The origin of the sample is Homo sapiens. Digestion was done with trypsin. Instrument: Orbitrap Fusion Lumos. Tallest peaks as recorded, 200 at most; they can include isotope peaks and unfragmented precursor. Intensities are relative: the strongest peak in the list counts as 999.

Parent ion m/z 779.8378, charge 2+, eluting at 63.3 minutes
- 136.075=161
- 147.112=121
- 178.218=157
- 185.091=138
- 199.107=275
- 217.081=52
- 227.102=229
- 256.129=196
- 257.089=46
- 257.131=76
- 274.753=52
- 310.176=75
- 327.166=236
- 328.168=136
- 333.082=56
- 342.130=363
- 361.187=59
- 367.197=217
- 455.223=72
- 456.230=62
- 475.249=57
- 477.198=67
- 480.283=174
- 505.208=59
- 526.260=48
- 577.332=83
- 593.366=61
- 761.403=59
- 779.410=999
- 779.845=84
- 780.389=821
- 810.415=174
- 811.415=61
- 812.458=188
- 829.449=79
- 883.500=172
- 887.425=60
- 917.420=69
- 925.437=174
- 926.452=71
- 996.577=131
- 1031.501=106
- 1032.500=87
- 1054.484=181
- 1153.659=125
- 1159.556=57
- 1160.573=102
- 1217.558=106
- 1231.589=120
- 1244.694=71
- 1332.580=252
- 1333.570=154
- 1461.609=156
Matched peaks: y1 147.112, y2 310.176, y3 367.197, y4 480.283, y5 593.366, y7 810.415, y8 925.437, y9 1054.484, y10 1217.558, y11 1332.580, y12 1461.609, b2 227.102, b3 342.130, a2 199.107, precursor(2+) 779.845, immonium Y 136.075, y7 M+1 811.415
Sequence: PEDYEDGC(+57.02)ILGYK (high, 99%)
Mods: carbamidomethylation on C8
Formula: C68H99N15O25S
Mass error: -3.0 ppm
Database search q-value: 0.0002
From protein: Sortilin (SORT1, Q99523)
Observed mass: 1557.661 Da
Order not fixed by the main ion series: G7-C8